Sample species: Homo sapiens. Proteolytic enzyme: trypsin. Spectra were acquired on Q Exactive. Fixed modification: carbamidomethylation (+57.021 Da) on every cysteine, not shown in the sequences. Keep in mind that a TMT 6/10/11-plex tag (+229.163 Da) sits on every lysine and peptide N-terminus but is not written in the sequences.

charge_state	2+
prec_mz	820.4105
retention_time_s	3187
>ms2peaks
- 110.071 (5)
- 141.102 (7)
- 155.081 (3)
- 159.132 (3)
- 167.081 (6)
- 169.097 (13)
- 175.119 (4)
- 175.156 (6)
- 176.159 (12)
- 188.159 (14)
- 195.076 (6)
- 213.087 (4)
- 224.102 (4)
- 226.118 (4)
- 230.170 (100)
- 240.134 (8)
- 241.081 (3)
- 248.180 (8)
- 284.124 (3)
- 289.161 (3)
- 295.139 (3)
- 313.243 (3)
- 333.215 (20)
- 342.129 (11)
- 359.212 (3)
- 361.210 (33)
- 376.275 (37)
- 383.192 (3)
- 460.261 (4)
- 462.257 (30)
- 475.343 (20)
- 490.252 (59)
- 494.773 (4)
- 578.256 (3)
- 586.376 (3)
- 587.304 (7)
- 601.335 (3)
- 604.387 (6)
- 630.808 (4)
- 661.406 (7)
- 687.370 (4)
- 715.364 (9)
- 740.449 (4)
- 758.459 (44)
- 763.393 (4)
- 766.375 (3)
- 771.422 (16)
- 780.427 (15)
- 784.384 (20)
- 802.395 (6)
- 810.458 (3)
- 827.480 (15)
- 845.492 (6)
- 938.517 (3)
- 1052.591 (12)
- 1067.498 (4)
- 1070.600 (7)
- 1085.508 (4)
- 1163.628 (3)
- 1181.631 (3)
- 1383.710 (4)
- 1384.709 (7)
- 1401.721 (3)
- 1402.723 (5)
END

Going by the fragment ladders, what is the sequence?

The precursor ion (m/z 820.4105, charge 2+) has a neutral mass of 1638.806 Da.

Series: y; read from: C-terminus; start: water plus a proton (19.018):
y1 376.275: +357.257 = K(+229.16)
y2 475.343: +99.068 = V
y3 604.387: +129.044 = E
y4 661.406: +57.019 = G
y5 758.459: +97.053 = P
Mass difference, last y ion to MH+: 881.35 = an unassigned stretch

From a start of one proton (1.007), the b ions read from the N-terminal end:
b1 361.210: +360.203 = M with the terminal +229.16
b2 490.252: +129.042 = E
b3 587.304: +97.052 = P
b4 715.364: +128.060 = Q

b 715.364 plus y 758.459 differs from the neutral mass plus two protons by 167.00 = S(+79.97)

MEPQS(ph)PGEVK, calculated mass 1638.809 Da, is the peptide that was matched.

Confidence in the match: very strong
Labelled peaks: intact tag 230.170, b2 490.252, y5 758.459, y1 376.275, b1 361.210, a2 462.257, y2 475.343, b5-H3PO4 784.384, a1 333.215, precursor-H3PO4++ 771.422, y6-H3PO4 827.480, y8-H3PO4 1052.591, b4 715.364, y4 661.406, b3 587.304, y3 604.387, b8-H3PO4 1067.498, a4 687.370, internal PQ 226.118, y5-H2O 740.449, y9-H3PO4 1181.631, internal PGEV 383.192, internal PG 155.081, internal PGE 284.124, y3-H2O 586.376